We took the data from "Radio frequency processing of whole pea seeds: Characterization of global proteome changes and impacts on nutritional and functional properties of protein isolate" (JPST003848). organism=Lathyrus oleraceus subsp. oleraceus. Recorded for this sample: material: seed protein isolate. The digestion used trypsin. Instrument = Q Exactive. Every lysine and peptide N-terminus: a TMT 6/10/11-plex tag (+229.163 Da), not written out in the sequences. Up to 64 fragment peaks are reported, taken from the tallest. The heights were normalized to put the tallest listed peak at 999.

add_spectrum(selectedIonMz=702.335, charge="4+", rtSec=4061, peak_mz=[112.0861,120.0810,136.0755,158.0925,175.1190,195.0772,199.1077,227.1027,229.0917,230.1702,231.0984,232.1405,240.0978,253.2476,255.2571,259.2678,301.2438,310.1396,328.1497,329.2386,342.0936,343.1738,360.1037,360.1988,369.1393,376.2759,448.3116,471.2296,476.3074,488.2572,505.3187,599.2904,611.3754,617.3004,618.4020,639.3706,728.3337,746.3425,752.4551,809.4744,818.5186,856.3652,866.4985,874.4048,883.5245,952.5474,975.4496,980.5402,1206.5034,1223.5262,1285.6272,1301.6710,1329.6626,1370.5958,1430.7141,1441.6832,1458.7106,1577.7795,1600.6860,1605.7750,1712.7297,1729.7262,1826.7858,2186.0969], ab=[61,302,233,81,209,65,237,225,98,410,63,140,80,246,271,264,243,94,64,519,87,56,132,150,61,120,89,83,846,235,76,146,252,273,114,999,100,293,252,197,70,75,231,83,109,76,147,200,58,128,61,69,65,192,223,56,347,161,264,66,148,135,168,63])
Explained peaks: 175.1190 [y1], 232.1405 [y2], 360.1988 [y3], 488.2572 [y4], 617.3004 [y5], 746.3425 [y6], 874.4048 [y7], 975.4496 [y8], 1600.6860 [y13], 1729.7262 [y14], 1826.7858 [y15], 329.2386 [b1], 476.3074 [b2], 639.3706 [b3], 752.4551 [b4], 809.4744 [b5], 866.4985 [b6], 980.5402 [b7], 1458.7106 [b11], 1605.7750 [b12], 158.0925 [y1-NH3], 343.1738 [y3-NH3], 471.2296 [y4-NH3], 599.2904 [y5-H2O], 728.3337 [y6-H2O], 856.3652 [y14-H2O^2+], 1441.6832 [b11-NH3], 301.2438 [a1], 448.3116 [a2], 611.3754 [a3], 952.5474 [a7], 1430.7141 [a11], 1577.7795 [a12], 199.1077 [int(PE-CO)], 227.1027 [int(PE)], 229.0917 [int(GGN)], 231.0984 [int(ET)], 310.1396 [int(PET-H2O)], 328.1497 [int(PET)], 112.0861 [Imm-R-NH3], 120.0810 [Imm-F], 136.0755 [Imm-Y], 230.1702 [cleaved tag]
Sequence: VFYLGGNPETEFPETQEEQQGR with a sodium ion in place of a proton (+21.982 Da) (unlocalised) (prob. 90%)
Neutral mass: 2805.311 Da